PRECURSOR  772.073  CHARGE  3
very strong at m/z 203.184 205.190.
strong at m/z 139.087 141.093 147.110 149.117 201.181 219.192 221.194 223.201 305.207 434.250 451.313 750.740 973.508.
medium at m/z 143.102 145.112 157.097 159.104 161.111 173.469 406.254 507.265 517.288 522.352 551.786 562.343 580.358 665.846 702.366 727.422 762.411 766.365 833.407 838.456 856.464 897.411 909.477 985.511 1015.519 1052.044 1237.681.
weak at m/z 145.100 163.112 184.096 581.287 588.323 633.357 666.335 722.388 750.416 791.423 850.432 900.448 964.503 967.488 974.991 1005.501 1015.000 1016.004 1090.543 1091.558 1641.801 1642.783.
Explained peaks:
406.25: a1
434.25: b1
451.31: y1
517.29: b2-CH4SO
562.34: y2-H2O
580.36: y2
581.29: b2
588.32: b3-CH4SO
702.37: b4-CH4SO
727.42: y3
750.74: precursor-CH4SO(3+)
766.37: b4
833.41: b5-CH4SO
838.46: y4-H2O
856.46: y4
897.41: b5
967.49: y5-H2O
985.51: y5
Rank 1: [iTRAQ8plex]-EM[Oxidation]ANMK[iTRAQ8plex]EEFEK[iTRAQ8plex] (confident)
Mods: an iTRAQ 8-plex tag on the N-terminus, oxidation on M2, an iTRAQ 8-plex tag on K6 and an iTRAQ 8-plex tag on K11
Molecular formula: C79[13C]21H164N23[15N]3O31S2
Calculated monoisotopic mass: 2313.2113 Da
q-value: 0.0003
Observed mass: 2313.197 Da
Order not shown by the fragments: A3-N4

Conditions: The specimen is from Sus scrofa domesticus. Conditions of this sample: run type: fraction series; strain: Duroc x Landrace x Large White crossbred; material: longissimus dorsi skeletal muscle; multiplexed diets: control (1.31% lysine), lysine deficiency (0.83% lysine), lysine rescue, pooled reference; fraction: 8. Proteolysis was carried out with trypsin. MS2 spectra: HCD, acquired on Orbitrap Fusion.